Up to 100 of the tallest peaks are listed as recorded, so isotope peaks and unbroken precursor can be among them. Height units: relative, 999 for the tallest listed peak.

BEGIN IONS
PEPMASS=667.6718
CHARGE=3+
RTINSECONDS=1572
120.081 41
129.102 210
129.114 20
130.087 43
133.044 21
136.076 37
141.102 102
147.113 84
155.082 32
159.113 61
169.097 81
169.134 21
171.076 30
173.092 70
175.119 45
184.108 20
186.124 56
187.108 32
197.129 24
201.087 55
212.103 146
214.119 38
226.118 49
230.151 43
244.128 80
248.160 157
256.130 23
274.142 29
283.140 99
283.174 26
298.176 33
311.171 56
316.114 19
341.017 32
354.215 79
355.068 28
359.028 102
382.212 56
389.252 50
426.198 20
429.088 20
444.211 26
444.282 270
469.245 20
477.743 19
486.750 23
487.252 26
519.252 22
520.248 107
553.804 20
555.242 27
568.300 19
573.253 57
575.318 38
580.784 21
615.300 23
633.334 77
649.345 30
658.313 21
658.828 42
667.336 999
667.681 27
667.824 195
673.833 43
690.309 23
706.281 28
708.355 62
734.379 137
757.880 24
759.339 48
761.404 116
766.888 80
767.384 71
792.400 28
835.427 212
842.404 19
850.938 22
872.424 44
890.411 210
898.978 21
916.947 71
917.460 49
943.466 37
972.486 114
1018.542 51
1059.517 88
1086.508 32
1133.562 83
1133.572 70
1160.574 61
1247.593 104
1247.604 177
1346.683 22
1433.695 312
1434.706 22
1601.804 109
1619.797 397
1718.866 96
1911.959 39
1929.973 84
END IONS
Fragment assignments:
175.119 y(1) +R
520.248 y(6)
633.334 y(7) +I
734.379 y(8) +T
835.427 y(9) +T
972.486 y(10) +H
486.750 y(10)^2
1059.517 y(11) +S
1160.574 y(12) +T
580.784 y(12)^2
1247.593 y(13) +S
673.833 y(14)^2 +V
1433.695 y(15) +S
766.888 y(16)^2 +V
1619.797 y(17) +S
1718.866 y(18) +V
1929.973 y(20) +PN
169.097 b(2) +AP
283.140 b(3) +N
382.212 b(4) +V
469.245 b(5) +S
477.743 y(10)-18^2
615.300 y(13)-18^2
708.355 y(15)-18^2
757.880 y(16)-18^2
1601.804 y(17)-18
850.938 y(18)-18^2
1911.959 y(20)-18
141.102 a(2)
354.215 a(4)
159.113 VS-28 internal
184.108 PN-28 internal
186.124 NV-28 internal
187.108 VS internal
212.103 PN internal
214.119 NV internal
256.130 SVS-18 internal
274.142 SVS internal
311.171 PNV internal
129.114 imm. R
487.252 y(10)^2 M+1
767.384 y(16)^2 M+1
1434.706 y(15) M+1
Suggested sequence: APNVSVSVSTSHTTISGGGSR, high
Formula: C81H137N27O32
Theoretical neutral mass: 1999.9923 Da
Mass error: +0.6 ppm
Bonds covered: 16 of 20
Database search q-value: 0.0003
Source protein: Keratin, type II cytoskeletal 1 (KRT1, P04264)
Precursor neutral mass: 1999.994 Da
Cleavage: one end was not made by the enzyme

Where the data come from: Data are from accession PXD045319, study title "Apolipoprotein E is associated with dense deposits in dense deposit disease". Sample: Homo sapiens. The study compares the glomerular proteome of two forms of C3 glomerulopathy, dense deposit disease and C3 glomerulonephritis, to explain why deposits appear dense only in dense deposit disease. Glomeruli were laser-microdissected from kidney biopsies of patient cases and controls and analysed by label-free LC-MS/MS. Sample details: material: laser-microdissected glomeruli (FFPE kidney biopsy). The proteins had been digested by trypsin.